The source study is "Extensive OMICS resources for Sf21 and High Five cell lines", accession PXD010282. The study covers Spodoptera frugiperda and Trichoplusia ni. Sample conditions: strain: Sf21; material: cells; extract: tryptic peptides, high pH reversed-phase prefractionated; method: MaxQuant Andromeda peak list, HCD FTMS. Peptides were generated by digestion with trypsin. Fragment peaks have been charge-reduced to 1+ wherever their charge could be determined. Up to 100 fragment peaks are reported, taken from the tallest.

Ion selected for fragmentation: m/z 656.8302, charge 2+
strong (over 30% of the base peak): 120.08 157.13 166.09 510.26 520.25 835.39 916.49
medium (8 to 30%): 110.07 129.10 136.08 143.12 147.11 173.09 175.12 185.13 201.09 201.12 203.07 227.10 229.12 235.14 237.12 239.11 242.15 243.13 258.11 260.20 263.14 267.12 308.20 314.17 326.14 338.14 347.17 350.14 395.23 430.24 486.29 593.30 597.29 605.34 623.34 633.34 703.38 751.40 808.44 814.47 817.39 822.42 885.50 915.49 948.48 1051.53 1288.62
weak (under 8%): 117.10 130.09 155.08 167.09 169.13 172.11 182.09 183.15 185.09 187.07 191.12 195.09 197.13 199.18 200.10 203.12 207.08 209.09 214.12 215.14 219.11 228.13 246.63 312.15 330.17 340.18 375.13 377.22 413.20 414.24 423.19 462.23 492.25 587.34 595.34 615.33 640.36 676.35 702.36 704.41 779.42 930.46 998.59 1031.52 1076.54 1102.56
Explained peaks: 166.09: y1 | 237.12: y2 | 239.11: b2 | 326.14: b3 | 520.25: b5 | 633.34: b6 | 835.39: b8 | 948.48: b9 | 1076.54: b10 | 219.11: y2-H2O | 347.17: y3-H2O | 615.33: b6-H2O | 702.36: b7-H2O | 817.39: b8-H2O | 930.46: b9-H2O | 605.34: a6 | 308.20: int PPI | 395.23: int SPPI | 413.20: int PISD | 510.26: int PPISD | 623.34: int PPISDL | 110.07: imm. H | 120.08: imm. F
Shortlist:
  THSPPISDLQAF (prob. 0.99)
PTMs: none
Theoretical neutral mass: 1311.6459 Da
Mass error: -0.1 ppm
Intensity explained: 42%
Precursor neutral mass: 1311.646 Da
Cleavage: one end was not made by the enzyme
Order taken from the database: T1-H2, S7-D8